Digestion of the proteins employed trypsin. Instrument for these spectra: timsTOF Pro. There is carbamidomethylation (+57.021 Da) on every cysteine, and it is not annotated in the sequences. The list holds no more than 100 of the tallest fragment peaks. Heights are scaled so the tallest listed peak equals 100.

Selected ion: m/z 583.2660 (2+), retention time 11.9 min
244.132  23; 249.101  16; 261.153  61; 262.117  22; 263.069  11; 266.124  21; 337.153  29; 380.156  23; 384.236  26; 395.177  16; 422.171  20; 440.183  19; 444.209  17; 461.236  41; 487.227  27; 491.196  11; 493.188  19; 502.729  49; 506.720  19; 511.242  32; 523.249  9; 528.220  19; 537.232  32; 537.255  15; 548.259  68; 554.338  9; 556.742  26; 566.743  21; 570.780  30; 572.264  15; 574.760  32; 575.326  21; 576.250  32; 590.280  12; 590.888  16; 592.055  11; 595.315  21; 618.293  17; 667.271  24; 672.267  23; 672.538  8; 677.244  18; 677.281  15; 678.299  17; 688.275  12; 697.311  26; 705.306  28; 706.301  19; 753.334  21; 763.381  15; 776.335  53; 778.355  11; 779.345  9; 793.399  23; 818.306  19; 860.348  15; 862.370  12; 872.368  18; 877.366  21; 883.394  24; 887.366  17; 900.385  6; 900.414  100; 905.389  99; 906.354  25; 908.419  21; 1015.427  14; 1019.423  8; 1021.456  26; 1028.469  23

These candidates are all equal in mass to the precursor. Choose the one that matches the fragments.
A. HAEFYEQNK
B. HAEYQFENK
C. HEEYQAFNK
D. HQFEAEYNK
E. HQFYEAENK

HQFYEAENK, labeled E.

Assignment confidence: firm
Fragment assignments:
261.153 y2 +NK
461.236 y4 +AE
590.280 y5 +E
753.334 y6 +Y
900.414 y7 +F
1028.469 y8 +Q
266.124 b2 +HQ
576.250 b4 +FY
705.306 b5 +E
776.335 b6 +A
905.389 b7 +E
1019.423 b8 +N
244.132 y2-NH3
444.209 y4-NH3
572.264 y5-H2O
883.394 y7-NH3
249.101 b2-NH3
395.177 b3-H2O
688.275 b5-NH3
380.156 b6-NH3²⁺
887.366 b7-H2O
548.259 a4
574.760 precursor-NH3²⁺
422.171 internal FYE-H2O
440.183 internal FYE